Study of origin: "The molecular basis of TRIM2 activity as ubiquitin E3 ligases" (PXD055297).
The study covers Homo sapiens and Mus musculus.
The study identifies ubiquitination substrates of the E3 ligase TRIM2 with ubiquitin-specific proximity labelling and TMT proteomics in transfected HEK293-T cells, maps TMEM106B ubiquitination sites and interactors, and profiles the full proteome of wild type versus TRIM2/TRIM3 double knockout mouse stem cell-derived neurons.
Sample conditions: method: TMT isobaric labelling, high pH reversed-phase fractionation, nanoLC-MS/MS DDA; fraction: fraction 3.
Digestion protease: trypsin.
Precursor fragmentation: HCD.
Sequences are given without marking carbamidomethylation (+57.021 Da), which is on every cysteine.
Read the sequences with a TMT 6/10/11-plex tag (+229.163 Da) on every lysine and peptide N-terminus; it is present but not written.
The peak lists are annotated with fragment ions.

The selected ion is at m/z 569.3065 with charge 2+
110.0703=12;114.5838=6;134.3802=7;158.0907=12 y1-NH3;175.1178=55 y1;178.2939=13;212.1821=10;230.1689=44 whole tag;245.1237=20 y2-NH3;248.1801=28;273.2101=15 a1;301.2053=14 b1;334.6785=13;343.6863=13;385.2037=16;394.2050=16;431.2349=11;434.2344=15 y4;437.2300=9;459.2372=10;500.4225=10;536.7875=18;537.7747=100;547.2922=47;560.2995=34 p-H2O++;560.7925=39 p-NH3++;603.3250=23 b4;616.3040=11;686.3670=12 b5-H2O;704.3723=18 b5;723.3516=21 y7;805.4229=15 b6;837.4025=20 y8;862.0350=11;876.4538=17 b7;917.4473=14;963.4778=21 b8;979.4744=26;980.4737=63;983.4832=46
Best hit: ANSTTTASR
Probability correct: 0.99
PTMs: only the fixed ones | Precursor error: -0.4 ppm | Backbone bonds with an ion: 7 of 8 | Neutral mass: 1136.598 Da